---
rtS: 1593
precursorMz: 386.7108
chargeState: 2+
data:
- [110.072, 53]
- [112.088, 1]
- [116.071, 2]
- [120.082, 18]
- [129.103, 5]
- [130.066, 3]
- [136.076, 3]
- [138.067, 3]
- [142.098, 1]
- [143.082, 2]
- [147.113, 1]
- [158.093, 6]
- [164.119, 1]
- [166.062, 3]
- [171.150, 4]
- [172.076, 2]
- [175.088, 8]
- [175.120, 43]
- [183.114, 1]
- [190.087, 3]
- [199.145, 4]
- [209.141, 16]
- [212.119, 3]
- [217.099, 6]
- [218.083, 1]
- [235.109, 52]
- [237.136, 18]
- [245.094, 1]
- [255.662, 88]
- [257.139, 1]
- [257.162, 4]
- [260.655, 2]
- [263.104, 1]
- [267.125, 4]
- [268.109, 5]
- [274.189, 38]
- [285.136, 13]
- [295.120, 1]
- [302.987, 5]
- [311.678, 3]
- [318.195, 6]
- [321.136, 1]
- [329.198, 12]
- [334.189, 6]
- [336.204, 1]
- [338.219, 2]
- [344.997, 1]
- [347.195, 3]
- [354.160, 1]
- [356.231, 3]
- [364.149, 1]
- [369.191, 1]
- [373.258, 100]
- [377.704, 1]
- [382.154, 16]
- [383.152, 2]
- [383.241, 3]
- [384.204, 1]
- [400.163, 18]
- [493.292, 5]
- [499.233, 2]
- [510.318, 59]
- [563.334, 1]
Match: DFHVVR, 98%
Molecular formula: C35H53N11O9; Monoisotopic mass: 771.4028 Da; Share of listed intensity explained: 86%; Backbone bonds with an ion: 5 of 5; From protein: Zinc finger and BTB domain-containing protein 39 (ZBTB39, O15060); Protein positions: 463-468; Observed mass: 771.407 Da; Stretches of unproven order: none
Peak assignments: 110.072 imm(H); 112.088 imm(R-NH3); 120.082 imm(F); 158.093 y1-NH3; 171.150 int VV-CO; 175.120 y1; 199.145 int VV; 209.141 int HV-CO; 235.109 a2; 237.136 int HV; 245.094 b2-H2O; 255.662 y4^2+; 257.139 int FH-CO; 257.162 y2-NH3; 263.104 b2; 274.189 y2; 285.136 int FH; 329.198 y5^2+; 336.204 int HVV; 356.231 y3-NH3; 373.258 y3; 377.704 prec-H2O^2+; 382.154 b3-H2O; 384.204 int FHV; 400.163 b3; 493.292 y4-NH3; 499.233 b4; 510.318 y4

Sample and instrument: The sample derives from Homo sapiens. The proteins were cleaved with trypsin. Fragmented using HCD.